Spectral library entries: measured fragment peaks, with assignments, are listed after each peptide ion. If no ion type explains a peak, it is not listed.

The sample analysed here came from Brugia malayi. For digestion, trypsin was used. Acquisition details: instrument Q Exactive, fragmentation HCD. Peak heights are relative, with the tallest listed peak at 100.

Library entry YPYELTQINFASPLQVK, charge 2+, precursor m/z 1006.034
101.071 ... 14 = Imm-Q
102.055 ... 4 = Imm-E
120.081 ... 20 = Imm-F
129.102 ... 9 = y1-H2O
130.086 ... 11 = y1-NH3
136.075 ... 100 = Imm-Y
147.113 ... 12 = y1
183.149 ... 13 = int. PL-CO
185.092 ... 6 = int. SP
197.128 ... 11 = int. LT-H2O
200.139 ... 6 = int. IN-CO
211.144 ... 14 = int. PL
212.103 ... 8 = int. TQ-H2O
215.139 ... 6 = int. LT
225.123 ... 5 = int. EL-H2O
228.135 ... 9 = int. IN
228.170 ... 4 = y2-H2O
230.114 ... 8 = int. TQ
233.128 ... 56 = a2
242.150 ... 7 = int. QI
243.134 ... 4 = int. EL
246.181 ... 7 = y2
261.123 ... 42 = b2
265.119 ... 6 = int. YE-CO
275.102 ... 5 = int. YE-H2O
280.165 ... 7 = int. SPL-H2O
293.112 ... 10 = int. YE
298.176 ... 7 = int. SPL
325.187 ... 5 = int. LTQ-H2O
339.202 ... 30 = int. PLQ
343.197 ... 5 = int. LTQ
356.230 ... 6 = y3-H2O
357.213 ... 7 = y3-NH3
374.240 ... 8 = y3
390.165 ... 35 = int. PYE
406.175 ... 5 = b3-H2O
424.188 ... 5 = b3
426.234 ... 5 = int. SPLQ
438.271 ... 8 = int. PLQV
503.251 ... 10 = int. PYEL
525.236 ... 6 = a4
553.228 ... 17 = b4
584.376 ... 23 = y5
638.318 ... 6 = a5
648.304 ... 3 = b5-H2O
666.313 ... 5 = b5
671.408 ... 13 = y6
742.444 ... 4 = y7
767.362 ... 3 = b6
889.518 ... 4 = y8
890.515 ... 4 = y8 M+1
997.523 ... 10 = precursor-NH3++
1003.554 ... 14 = y9
1008.503 ... 7 = b8
1116.641 ... 8 = y10
1345.741 ... 7 = y12
1409.672 ... 4 = b12-H2O
Confidence in the match: confident, 99%

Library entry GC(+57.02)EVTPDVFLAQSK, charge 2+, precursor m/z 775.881
101.071 ... 32 = Imm-Q
102.055 ... 44 = Imm-E
120.081 ... 27 = Imm-F
129.102 ... 26 = y1-H2O
130.086 ... 9 = y1-NH3
133.043 ... 19 = Imm-C(cam)
147.113 ... 12 = y1
190.064 ... 21 = a2
216.134 ... 6 = y2-H2O
218.059 ... 74 = b2
234.144 ... 21 = y2
296.123 ... 5 = int. TPD-H2O
312.155 ... 63 = int. PDV
314.134 ... 14 = int. TPD
319.106 ... 10 = a3
330.164 ... 5 = int. EVT
332.196 ... 4 = int. FLA
344.192 ... 11 = y3-H2O
345.176 ... 15 = y3-NH3
347.101 ... 58 = b3
362.170 ... 4 = int. DVF
362.203 ... 9 = y3
389.148 ... 9 = int. C(+57.02)EV
413.199 ... 7 = int. VTPD
418.175 ... 11 = a4
433.239 ... 26 = y4
446.170 ... 12 = b4
459.223 ... 16 = int. PDVF
502.772 ... 4 = y9++
519.222 ... 6 = a5
529.207 ... 8 = b5-H2O
546.324 ... 16 = y5
547.217 ... 22 = b5
572.306 ... 7 = int. PDVFL
643.343 ... 7 = int. PDVFLA
693.392 ... 17 = y6
792.460 ... 9 = y7
907.485 ... 4 = y8
1004.540 ... 100 = y9
1105.587 ... 51 = y10
1204.657 ... 16 = y11
1333.697 ... 8 = y12
Confidence in the match: confident, 99%

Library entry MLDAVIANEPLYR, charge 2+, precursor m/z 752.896
102.055 ... 4 = Imm-E
104.053 ... 56 = Imm-M
112.087 ... 4 = Imm-R-NH3
136.075 ... 28 = Imm-Y
143.117 ... 11 = int. AV-CO
157.133 ... 5 = int. IA-CO
158.092 ... 10 = y1-NH3
159.076 ... 9 = int. DA-CO
171.112 ... 9 = int. AV
175.118 ... 30 = y1
183.149 ... 25 = int. PL-CO
185.128 ... 6 = int. IA
185.164 ... 6 = int. VI-CO
186.087 ... 6 = int. AN
187.071 ... 21 = int. DA
201.123 ... 12 = int. LD-CO
209.091 ... 3 = int. EP-H2O
211.143 ... 20 = int. PL
213.159 ... 5 = int. VI
216.097 ... 3 = int. NE-CO
217.136 ... 91 = a2
226.081 ... 5 = int. NE-H2O
227.102 ... 3 = int. EP
229.118 ... 29 = int. LD
244.092 ... 7 = int. NE
245.131 ... 32 = b2
284.196 ... 5 = int. AVI
286.138 ... 36 = int. DAV
299.169 ... 5 = int. IAN
300.154 ... 25 = int. LDA
315.129 ... 5 = int. ANE
321.154 ... 16 = y2-NH3
338.184 ... 7 = y2
341.143 ... 5 = int. NEP
360.157 ... 68 = b3
374.205 ... 5 = int. PLY
399.222 ... 14 = int. LDAV
403.199 ... 10 = a4
431.194 ... 32 = b4
434.238 ... 3 = y3-NH3
502.266 ... 10 = a5
530.262 ... 25 = b5
531.294 ... 15 = y4-NH3
548.317 ... 65 = y4
643.345 ... 6 = b6
659.346 ... 4 = y5-H2O
677.359 ... 12 = y5
714.382 ... 3 = b7
774.372 ... 3 = y6-NH3
791.401 ... 31 = y6
845.411 ... 3 = y7-NH3
862.438 ... 81 = y7
975.522 ... 100 = y8
1074.590 ... 22 = y9
1145.629 ... 9 = y10
1260.654 ... 18 = y11
Confidence in the match: confident, 99%